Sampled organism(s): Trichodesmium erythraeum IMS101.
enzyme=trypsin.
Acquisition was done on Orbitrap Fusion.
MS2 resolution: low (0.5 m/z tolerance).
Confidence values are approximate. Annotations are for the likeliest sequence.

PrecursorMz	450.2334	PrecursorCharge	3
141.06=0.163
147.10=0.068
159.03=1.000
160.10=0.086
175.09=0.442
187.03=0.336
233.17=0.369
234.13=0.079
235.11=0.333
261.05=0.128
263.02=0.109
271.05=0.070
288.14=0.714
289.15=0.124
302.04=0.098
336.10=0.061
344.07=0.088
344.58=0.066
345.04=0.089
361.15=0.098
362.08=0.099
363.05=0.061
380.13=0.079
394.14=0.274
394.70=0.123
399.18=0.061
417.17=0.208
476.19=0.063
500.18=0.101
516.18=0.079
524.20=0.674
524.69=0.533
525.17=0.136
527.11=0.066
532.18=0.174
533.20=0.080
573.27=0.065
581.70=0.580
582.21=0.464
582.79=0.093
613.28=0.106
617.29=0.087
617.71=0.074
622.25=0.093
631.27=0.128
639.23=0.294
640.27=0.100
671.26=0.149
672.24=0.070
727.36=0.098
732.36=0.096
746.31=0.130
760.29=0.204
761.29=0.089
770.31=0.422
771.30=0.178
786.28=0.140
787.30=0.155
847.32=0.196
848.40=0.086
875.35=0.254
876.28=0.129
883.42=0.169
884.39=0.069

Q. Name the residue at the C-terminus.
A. Arginine [R].

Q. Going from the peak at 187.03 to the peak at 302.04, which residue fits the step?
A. Taking the difference yields 115.01, in agreement with aspartate (D), residue mass 115.03.

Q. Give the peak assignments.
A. 159.03 a2+, 175.09 y1+, 187.03 b2+, 271.05 y2-NH3+, 288.14 y2+, 302.04 b3+, 344.58 y5++, 394.14 y6++, 399.18 y3-H2O+, 417.17 y3+, 524.20 y8++, 532.18 y4+, 533.20 y4+ isotope, 581.70 y9++, 617.29 y10++, 671.26 y5-NH3+, 672.24 y5-NH3+ isotope, 787.30 y6+, 883.42 y7-NH3+, 884.39 y7-NH3+ isotope

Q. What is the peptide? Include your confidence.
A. DADFIVRDEIR
Probability: 99%

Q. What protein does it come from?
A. GMP synthase [glutamine-hydrolyzing] (guaA, Q117L8), residues 476 to 486.

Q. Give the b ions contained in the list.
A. b2 and b3.

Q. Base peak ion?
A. The peak at m/z 159.03 comes from a2+, that is, the first 2 residues (DA), charge 1+, minus CO.

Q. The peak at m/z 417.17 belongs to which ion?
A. Ion y3+ is the peak at m/z 417.17: the last 3 residues (EIR), charge 1+.